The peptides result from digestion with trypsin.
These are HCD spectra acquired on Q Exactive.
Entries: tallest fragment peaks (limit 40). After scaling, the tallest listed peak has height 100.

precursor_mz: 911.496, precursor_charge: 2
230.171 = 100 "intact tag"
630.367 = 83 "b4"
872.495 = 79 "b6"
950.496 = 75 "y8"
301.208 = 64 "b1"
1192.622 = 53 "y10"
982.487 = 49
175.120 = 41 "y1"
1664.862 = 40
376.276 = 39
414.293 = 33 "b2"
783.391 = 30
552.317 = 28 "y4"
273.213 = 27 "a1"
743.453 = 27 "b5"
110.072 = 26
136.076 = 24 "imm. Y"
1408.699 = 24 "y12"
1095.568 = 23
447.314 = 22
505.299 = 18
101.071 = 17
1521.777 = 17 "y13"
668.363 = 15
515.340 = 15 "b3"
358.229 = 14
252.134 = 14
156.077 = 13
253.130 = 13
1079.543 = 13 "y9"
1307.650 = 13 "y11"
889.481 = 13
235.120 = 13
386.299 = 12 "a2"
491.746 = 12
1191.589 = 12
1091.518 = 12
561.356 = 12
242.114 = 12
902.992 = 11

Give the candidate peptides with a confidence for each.
(tmt)-ALTDLEPATEYTLR - firm

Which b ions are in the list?
b1, b2, b3, b4, b5 and b6.

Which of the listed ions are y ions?
y1, y4, y8, y9, y10, y11, y12 and y13.